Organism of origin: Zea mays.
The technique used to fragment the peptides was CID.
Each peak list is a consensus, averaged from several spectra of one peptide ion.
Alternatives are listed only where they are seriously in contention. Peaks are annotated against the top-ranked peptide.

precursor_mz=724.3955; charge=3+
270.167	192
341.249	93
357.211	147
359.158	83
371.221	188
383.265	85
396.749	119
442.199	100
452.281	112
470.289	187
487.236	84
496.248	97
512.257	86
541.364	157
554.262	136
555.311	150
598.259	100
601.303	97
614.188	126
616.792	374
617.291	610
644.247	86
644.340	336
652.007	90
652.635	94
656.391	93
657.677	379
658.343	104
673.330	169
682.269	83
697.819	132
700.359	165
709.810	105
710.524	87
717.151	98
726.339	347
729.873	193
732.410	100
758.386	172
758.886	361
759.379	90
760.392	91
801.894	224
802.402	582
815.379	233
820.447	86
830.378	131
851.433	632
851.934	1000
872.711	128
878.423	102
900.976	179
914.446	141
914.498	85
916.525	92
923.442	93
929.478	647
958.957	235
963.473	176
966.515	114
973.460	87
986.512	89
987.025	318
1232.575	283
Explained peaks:
357.211 → VSGL internal
371.221 → b4+
383.265 → ILGV internal
452.281 → b5-H2O+
470.289 → b5+
601.303 → y5+
616.792 → y10++
656.391 → b7+
657.677 → y18+++
673.330 → y11++
729.873 → y12++
758.386 → y13++
801.894 → y14++
851.433 → y15++
851.934 → y15++ 13C
900.976 → y16++
929.478 → y17++
1232.575 → y10+
Putative peptide: SILGVVSGLIPYPHHNQSPR - very likely, 90%
Mods: none | Molecular formula: C98H155N29O27 | Calculated monoisotopic mass: 2170.1647 Da | Explained intensity: 42% | Backbone bonds with an ion: 10 of 19